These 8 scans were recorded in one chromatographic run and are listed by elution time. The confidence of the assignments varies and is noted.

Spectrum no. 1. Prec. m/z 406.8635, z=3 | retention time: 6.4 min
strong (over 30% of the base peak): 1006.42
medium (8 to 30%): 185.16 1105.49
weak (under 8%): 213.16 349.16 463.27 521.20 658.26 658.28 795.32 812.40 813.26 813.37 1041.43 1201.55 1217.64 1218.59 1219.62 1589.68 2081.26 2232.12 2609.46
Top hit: LVGGPHHC(cam)EGR (less likely, 30%)
Peak assignments:
mz,ion
185.16,a2
213.16,b2
349.16,internal GGPH
658.28,y5
1006.42,y9
1105.49,y10

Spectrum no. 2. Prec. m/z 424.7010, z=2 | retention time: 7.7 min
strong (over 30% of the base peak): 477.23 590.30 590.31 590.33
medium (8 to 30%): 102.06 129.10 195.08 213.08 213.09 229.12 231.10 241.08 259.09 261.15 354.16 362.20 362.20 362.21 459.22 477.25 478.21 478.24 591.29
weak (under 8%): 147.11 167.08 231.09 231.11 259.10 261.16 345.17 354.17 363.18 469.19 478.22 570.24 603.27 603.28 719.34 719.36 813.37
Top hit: EELDTNK (almost certain, 99%)
Modifications: none | Calculated monoisotopic mass: 847.3923 Da | Residues the ladder does not order: none
Peak assignments:
mz,ion
129.10,y1-H2O
147.11,y1
229.12,internal LD
231.10,a2
241.08,b2-H2O
259.09,b2
261.15,y2
345.17,y3-NH3
354.16,b3-H2O
362.20,y3
459.22,y4-H2O
469.19,b4-H2O
477.23,y4
570.24,b5-H2O
590.31,y5
719.36,y6

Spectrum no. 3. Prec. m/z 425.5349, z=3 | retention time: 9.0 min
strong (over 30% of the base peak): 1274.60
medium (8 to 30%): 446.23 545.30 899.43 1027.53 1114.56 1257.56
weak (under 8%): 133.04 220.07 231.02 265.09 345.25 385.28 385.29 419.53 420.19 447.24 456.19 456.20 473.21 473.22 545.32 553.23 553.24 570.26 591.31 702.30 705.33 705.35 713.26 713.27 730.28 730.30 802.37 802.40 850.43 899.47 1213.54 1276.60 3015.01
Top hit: C(cam)SKPPC(cam)VSRPS (almost certain, 99%)
Modifications: carbamidomethylation on C1 and carbamidomethylation on C6 | Calculated monoisotopic mass: 1273.5907 Da | Residues the ladder does not order: S8-S11
Peak assignments:
mz,ion
133.04,a1
220.07,a2
419.53,precursor-H2O^3
446.23,y4
456.19,b4-NH3
473.22,b4
545.30,y5
553.24,b5-NH3
570.26,b5
705.33,y6
713.27,b6-NH3
730.30,b6
802.40,y7
899.43,y8
1027.53,y9
1114.56,y10
1274.60,precursor

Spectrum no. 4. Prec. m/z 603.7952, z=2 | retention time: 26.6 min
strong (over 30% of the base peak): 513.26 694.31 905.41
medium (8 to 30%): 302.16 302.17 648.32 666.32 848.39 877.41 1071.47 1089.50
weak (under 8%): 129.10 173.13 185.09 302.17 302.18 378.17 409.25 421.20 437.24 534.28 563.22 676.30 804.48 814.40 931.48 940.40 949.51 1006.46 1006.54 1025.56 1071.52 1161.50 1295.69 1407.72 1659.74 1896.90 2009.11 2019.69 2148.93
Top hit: C(cam)PPPELPGGPSV (more likely than not, 75%)
Peak assignments:
mz,ion
185.09,internal PS
302.17,y3
513.26,y6
563.22,b5-H2O
666.32,a6
676.30,b6-H2O
694.31,b6
848.39,b8
905.41,b9
931.48,y10-H2O
949.51,y10
1071.47,b11-H2O
1089.50,b11

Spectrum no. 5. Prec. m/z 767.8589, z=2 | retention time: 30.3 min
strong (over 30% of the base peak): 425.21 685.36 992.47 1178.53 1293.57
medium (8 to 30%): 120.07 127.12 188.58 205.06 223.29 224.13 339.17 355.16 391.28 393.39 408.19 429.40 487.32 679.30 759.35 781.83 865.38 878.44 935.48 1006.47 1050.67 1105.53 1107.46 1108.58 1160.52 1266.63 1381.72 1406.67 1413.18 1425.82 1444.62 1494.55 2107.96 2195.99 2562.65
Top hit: QLDADGSYFLYSR (almost certain, 99%)
Modifications: none | Calculated monoisotopic mass: 1533.7100 Da | Residues the ladder does not order: A4-D5, S7-Y8, F9-L10, Y11-R13
Peak assignments:
mz,ion
224.13,b2-H2O
408.19,y3-NH3
425.21,y3
685.36,y5
759.35,precursor-NH3^2
935.48,y7
992.47,y8
1160.52,y10-H2O
1178.53,y10
1293.57,y11
1406.67,y12

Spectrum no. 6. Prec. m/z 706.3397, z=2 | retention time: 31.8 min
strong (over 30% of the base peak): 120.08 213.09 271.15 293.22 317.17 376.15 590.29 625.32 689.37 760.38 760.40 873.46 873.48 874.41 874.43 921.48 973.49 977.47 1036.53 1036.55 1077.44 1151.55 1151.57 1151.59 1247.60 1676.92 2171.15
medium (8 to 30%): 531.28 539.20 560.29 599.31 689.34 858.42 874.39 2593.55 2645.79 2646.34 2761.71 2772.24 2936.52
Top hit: YPDYIAVEWQK (almost certain, 99%)
Modifications: none | Calculated monoisotopic mass: 1410.6820 Da | Residues the ladder does not order: Y1-P2, E8-K11
Peak assignments:
mz,ion
376.15,b3
539.20,b4
590.29,y4
689.37,y5
760.40,y6
873.48,y7
1036.55,y8
1151.57,y9

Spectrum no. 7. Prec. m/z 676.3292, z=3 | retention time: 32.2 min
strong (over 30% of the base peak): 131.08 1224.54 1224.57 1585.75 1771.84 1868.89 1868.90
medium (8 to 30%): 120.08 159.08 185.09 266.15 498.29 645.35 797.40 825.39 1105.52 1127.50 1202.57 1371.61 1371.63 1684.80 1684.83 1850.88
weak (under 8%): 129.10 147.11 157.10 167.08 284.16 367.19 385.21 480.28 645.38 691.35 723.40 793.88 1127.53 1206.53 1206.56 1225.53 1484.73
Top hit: SAPSVTLFPPSTEELSTNK + a sodium ion in place of a proton (+21.982 Da) (site open) (highly likely, 90%)
Peak assignments:
mz,ion
120.08,F immonium
129.10,y1-H2O
131.08,y2^2
147.11,y1
157.10,internal PS-CO
159.08,b2
185.09,internal PS
266.15,internal PSV-H2O
284.16,internal PSV
691.35,y6
1127.53,y10
1206.56,y11-H2O
1224.57,y11
1371.63,y12
1484.73,y13
1585.75,y14
1684.83,y15
1771.84,y16
1850.88,y17-H2O
1868.90,y17

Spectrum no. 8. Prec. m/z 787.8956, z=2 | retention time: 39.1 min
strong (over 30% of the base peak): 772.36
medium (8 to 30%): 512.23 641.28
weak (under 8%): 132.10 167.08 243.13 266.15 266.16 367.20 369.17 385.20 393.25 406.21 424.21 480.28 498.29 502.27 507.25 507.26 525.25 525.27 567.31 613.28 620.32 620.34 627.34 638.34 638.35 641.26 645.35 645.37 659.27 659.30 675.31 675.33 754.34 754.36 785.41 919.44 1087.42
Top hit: SAPSVTLFPPSTEEL (highly likely, 90%)
Modifications: none | Calculated monoisotopic mass: 1573.7876 Da | Residues the ladder does not order: S1-L7, P10-E14
Peak assignments:
mz,ion
132.10,y1
243.13,y2-H2O
424.21,b5-H2O
498.29,internal PSVTL
512.23,internal PPSTE
525.27,b6-H2O
638.35,b7-H2O
641.28,internal PPSTEE
675.33,y6
754.36,y7-H2O
772.36,y7
785.41,b8-H2O
919.44,y8

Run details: The digest was prepared with trypsin. Spectra from TripleTOF 6600.